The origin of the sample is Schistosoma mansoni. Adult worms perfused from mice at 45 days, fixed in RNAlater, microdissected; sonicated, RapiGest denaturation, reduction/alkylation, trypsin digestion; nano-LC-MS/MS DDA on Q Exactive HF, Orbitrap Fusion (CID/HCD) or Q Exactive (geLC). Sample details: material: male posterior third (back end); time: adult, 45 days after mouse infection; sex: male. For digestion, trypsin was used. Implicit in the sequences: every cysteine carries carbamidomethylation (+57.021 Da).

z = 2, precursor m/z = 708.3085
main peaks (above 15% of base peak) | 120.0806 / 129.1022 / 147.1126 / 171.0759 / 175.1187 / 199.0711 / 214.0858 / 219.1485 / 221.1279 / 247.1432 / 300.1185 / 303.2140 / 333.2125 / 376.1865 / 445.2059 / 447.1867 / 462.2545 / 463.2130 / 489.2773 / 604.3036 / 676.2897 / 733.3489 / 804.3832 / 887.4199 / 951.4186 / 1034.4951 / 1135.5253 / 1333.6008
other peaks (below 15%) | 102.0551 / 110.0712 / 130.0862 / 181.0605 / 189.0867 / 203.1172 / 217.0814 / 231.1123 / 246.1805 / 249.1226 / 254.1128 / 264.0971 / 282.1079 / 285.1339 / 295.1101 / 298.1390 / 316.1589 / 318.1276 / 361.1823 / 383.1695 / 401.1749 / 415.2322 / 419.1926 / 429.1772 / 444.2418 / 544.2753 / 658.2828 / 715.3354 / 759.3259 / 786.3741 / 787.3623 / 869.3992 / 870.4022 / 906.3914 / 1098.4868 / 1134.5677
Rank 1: ESTFM[Oxidation]AEDADRK (very high, 99%)
Elemental formula: C57H90N16O24S
Precursor error: -0.7 ppm
Share of listed intensity explained: 60%
Explained peaks: 102.06: a1, 120.08: immonium F, 129.10: y1-H2O, 130.09: y1-NH3, 147.11: y1, 189.09: a2, 199.07: b2-H2O, 217.08: b2, 221.13: internal TF-CO, 231.11: internal TF-H2O, 249.12: internal TF, 295.11: internal FM[Oxidation], 300.12: b3-H2O, 303.21: y2, 318.13: b3, 447.19: b4-H2O, 489.28: y4, 604.30: y5, 715.34: y6-H2O, 733.35: y6, 786.37: y7-H2O, 787.36: y7-NH3, 804.38: y7, 887.42: y8-CH4SO, 951.42: y8, 1034.50: y9-CH4SO, 1098.49: y9